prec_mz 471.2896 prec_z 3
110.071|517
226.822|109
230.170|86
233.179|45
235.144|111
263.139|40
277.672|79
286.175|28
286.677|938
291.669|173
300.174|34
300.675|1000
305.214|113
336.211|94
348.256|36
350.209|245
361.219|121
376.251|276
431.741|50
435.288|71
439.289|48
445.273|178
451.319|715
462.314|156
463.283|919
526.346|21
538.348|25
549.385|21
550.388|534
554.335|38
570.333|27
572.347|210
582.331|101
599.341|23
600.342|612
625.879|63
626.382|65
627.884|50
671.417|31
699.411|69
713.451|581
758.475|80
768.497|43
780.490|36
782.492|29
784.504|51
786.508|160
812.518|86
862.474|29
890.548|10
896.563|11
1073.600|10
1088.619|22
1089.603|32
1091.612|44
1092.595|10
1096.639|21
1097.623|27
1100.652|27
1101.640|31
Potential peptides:
* [+304.2071]-ASHVYVK[+304.2071], near certain
Monoisotopic mass: 1410.8480 Da
Precursor error: -0.7 ppm
Cleavages seen: 6 of 6
From protein: Bifunctional protein FolD (folD, Q6MI74)
Location: 45-51
Neutral mass: 1410.847 Da
Stretches of unproven order: none
Peak labels: 110.071: imm H | 235.144: int. VY-CO | 263.139: int. VY | 291.669: b3-H2O 2+ | 300.675: b3 2+ | 305.214: whole tag | 348.256: a1 | 350.209: b4 2+ | 376.251: b1 | 431.741: b5 2+ | 435.288: a2 | 445.273: b2-H2O | 451.319: y1 | 463.283: b2 | 550.388: y2 | 572.347: a3 | 582.331: b3-H2O | 600.342: b3 | 671.417: a4 | 699.411: b4 | 713.451: y3 | 812.518: y4 | 862.474: b5

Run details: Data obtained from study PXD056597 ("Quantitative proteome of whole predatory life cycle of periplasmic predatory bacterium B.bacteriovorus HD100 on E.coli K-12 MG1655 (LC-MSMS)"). Organism of origin: Bdellovibrio bacteriovorus HD100. Sample details: strain: HD100 and K-12 MG1655; material: cell pellet; genotype: wild type; medium: Ca/HEPES buffer. Digestion: trypsin. Data were collected on Orbitrap Fusion Lumos.